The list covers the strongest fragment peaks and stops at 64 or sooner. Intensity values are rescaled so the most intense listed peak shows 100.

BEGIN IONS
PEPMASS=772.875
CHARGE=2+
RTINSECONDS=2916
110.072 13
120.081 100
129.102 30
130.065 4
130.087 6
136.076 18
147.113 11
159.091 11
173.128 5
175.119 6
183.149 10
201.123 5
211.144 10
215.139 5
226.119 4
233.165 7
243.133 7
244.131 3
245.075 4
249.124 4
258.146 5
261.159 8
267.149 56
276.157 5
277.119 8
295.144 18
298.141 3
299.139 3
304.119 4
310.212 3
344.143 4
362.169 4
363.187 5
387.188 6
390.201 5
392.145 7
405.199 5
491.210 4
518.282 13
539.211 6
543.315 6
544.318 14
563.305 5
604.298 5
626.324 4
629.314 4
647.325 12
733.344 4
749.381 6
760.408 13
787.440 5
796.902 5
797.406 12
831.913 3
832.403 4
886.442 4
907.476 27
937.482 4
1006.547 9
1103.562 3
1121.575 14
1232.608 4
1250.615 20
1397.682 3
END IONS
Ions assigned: 147.113 -> y1+ +K; 276.157 -> y2+ +E; 405.199 -> y3+ +E; 518.282 -> y4+ +L; 647.325 -> y5+ +E; 760.408 -> y6+ +L; 907.476 -> y7+ +F; 1006.547 -> y8+ +V; 1121.575 -> y9+ +D; 1250.615 -> y10+ +E; 1397.682 -> y11+ +F; 295.144 -> b2+ +FF; 539.211 -> b4+ +ED; 129.102 -> y1-H2O+; 130.087 -> y1-NH3+; 258.146 -> y2-H2O+; 387.188 -> y3-H2O+; 629.314 -> y5-H2O+; 1103.562 -> y9-H2O+; 1232.608 -> y10-H2O+; 267.149 -> a2+; 215.139 -> internal LE-CO; 233.165 -> internal FL-CO; 243.133 -> internal LE; 245.075 -> internal ED; 249.124 -> internal FE-CO; 261.159 -> internal FL; 277.119 -> internal FE; 344.143 -> internal EDV; 362.169 -> internal DVF; 390.201 -> internal FLE; 392.145 -> internal FED; 491.210 -> internal FEDV; 120.081 -> imm(F)
Match: FFEDVFLELEEK
Match probability: 0.90
Chemical formula: C74H105N13O23 | Backbone bonds with an ion: 11 of 11 | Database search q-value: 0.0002

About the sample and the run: Sample origin: Pocillopora acuta. Sample details: material: whole larvae (pool of 10); time: stage 4 settler. Protein cleavage by trypsin. For these measurements the instrument was Q Exactive HF and fragmentation was done by HCD.